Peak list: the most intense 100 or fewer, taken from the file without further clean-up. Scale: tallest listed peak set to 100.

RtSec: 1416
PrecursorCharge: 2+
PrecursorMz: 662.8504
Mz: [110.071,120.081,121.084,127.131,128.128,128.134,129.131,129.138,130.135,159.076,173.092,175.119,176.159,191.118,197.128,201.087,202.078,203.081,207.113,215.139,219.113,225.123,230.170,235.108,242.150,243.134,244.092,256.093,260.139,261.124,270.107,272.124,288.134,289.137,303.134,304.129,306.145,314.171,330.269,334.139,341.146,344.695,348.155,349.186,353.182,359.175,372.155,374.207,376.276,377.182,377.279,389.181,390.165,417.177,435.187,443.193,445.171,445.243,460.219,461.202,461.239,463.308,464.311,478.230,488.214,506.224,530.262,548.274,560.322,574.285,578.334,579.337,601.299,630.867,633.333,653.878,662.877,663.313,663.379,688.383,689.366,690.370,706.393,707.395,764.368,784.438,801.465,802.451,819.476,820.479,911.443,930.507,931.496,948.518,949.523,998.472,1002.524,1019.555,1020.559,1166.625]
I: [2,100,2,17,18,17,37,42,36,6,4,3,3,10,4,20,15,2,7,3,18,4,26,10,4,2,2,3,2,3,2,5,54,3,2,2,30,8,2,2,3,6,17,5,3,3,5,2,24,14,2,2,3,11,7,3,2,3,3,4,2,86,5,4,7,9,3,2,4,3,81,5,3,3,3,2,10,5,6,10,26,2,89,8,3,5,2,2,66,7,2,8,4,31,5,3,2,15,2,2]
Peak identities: immonium F 120.081, immonium F iso1 121.084, reporter 127.131, reporter 128.128, reporter 128.134, reporter 129.131, reporter 129.138, reporter 130.135, b2 159.076, int. AE-CO 173.092, int. FA-CO 191.118, int. AE 201.087, int. SF-CO 207.113, int. EL-CO 215.139, int. FA 219.113, int. EL-H2O 225.123, cleaved tag 230.170, int. SF 235.108, int. LQ 242.150, int. EL 243.134, int. QD 244.092, b3-H2O 288.134, b3-H2O iso1 289.137, b3 306.145, int. AEL 314.171, int. FAE 348.155, a4 349.186, b4-H2O 359.175, y1 376.276, b4 377.182, y1 iso1 377.279, int. SFAE 435.187, int. FAEL 461.239, y2 463.308, y2 iso1 464.311, a5 478.230, b5-H2O 488.214, b5 506.224, y3-H2O 560.322, y3 578.334, y3 iso1 579.337, b6-H2O 601.299, y4-H2O 688.383, y4-NH3 689.366, y4-NH3 iso1 690.370, y4 706.393, y4 iso1 707.395, y5-H2O 801.465, y5-NH3 802.451, y5 819.476, y5 iso1 820.479, y6-H2O 930.507, y6-NH3 931.496, y6 948.518, y6 iso1 949.523, y7-NH3 1002.524, y7 1019.555, y7 iso1 1020.559, y8 1166.625
Putative peptide: ASFAELQDSK(+229.16)
Conf.: 0.99
Mods: a TMT 6/10/11-plex tag on K10
Elemental formula: C55[13C]4H94N13[15N]O20
Theoretical neutral mass: 1323.6873 Da
Share of listed intensity explained: 87%
Order taken from the database: A1-S2

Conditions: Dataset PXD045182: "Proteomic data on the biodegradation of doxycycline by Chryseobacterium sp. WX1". Sample species: Chryseobacterium sp. P567. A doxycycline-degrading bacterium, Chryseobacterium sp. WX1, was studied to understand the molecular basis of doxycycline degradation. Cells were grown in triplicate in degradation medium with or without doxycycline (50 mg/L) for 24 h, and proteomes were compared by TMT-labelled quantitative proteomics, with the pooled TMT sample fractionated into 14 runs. Experimental condition: strain: WX1; material: cells; time: 24 h; medium: doxycycline degradation medium. Cleaved with trypsin. Fragmentation by HCD; spectra measured on Orbitrap Exploris 480.